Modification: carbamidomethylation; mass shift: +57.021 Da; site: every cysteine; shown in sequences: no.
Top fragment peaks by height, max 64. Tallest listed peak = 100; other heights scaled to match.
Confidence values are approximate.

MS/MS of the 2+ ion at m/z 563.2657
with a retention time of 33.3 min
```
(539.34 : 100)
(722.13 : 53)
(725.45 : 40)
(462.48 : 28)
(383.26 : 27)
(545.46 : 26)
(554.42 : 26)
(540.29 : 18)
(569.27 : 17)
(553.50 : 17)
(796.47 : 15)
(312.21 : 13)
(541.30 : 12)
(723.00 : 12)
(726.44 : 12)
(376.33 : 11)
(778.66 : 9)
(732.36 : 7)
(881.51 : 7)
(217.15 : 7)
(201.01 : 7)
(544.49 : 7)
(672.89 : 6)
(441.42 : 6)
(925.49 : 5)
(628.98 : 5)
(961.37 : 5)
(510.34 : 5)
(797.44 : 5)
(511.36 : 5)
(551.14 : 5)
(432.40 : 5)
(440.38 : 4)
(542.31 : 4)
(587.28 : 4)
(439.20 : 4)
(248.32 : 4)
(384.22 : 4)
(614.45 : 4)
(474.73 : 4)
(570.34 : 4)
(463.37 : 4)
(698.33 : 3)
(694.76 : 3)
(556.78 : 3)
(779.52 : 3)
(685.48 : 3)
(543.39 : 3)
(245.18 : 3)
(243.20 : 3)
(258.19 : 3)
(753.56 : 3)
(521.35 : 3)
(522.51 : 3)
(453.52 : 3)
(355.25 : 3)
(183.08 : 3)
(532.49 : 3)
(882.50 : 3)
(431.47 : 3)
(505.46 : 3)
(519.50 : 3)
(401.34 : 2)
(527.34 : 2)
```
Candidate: EAEAWYQTK, 99%
Mods: none
Calculated monoisotopic mass: 1124.5138 Da
Mass error: +2.7 ppm
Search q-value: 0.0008
Observed mass: 1124.517 Da
Order taken from the database: E1-A2, T8-K9
Ions assigned: b2-H2O = 183.08, y2 = 248.32, b3-H2O = 312.21, y3 = 376.33, b4-H2O = 383.26, b4-H2O isotope = 384.22, b4 = 401.34, y4-H2O = 521.35, y4 = 539.34, y4 isotope = 540.29, parent-H2O++ = 554.42, b5-H2O = 569.27, b5-H2O isotope = 570.34, b5 = 587.28, y5 = 725.45, y5 isotope = 726.44, b6-H2O = 732.36, y6 = 796.47, y6 isotope = 797.44, y7 = 925.49, b8-H2O = 961.37

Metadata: Taxon: Homo sapiens. Recorded for this sample: strain: Calu-3; material: lung epithelial cells. Proteolysis: trypsin. The mass spectrometer used was LTQ Orbitrap Velos, with CID as the fragmentation method. Fragment m/z values are accurate only to about 0.5.